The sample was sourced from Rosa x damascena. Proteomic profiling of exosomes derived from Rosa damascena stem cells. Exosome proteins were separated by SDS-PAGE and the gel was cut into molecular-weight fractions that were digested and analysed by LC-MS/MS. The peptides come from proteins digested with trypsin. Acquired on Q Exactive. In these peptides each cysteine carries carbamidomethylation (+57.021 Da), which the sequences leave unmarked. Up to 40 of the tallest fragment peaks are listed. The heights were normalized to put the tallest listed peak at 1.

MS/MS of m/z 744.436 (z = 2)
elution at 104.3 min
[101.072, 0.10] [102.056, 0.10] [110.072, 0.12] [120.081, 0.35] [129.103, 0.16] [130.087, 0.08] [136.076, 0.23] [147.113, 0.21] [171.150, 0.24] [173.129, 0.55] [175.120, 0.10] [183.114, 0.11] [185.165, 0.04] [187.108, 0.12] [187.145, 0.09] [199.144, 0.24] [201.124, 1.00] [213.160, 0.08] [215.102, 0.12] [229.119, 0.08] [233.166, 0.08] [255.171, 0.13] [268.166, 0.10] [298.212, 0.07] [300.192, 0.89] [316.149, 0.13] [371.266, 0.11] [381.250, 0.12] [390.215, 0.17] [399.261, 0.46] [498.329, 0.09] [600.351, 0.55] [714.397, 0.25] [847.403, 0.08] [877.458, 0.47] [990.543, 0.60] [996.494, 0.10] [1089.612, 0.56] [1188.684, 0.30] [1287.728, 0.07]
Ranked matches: {"SLVVVIYNPLGWK": "very strong, 99%"}
Modified residues: none
Calculated mass: 1486.8548 Da
Share of listed intensity explained: 81%
Cleavages seen: 9 of 12
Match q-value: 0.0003
Measured neutral mass: 1486.857 Da
Residues the ladder does not order: S1-L2, P9-L10, G11-W12
Ion assignments: 201.124 b2, 300.192 b3, 990.543 y8, 1089.612 y9, 600.351 y5, 173.129 a2, 877.458 y7, 399.261 b4, 1188.684 y10, 714.397 y6, 171.150 int(VV-CO), 199.144 int(VV), 136.076 imm. Y, 147.113 y1, 390.215 y3, 129.103 y1-H2O, 381.250 b4-H2O, 371.266 a4, 183.114 b2-H2O, 268.166 int(PLG), 498.329 b5, 130.087 y1-NH3, 213.160 int(LV), 298.212 int(VVV), 185.165 int(LV-CO)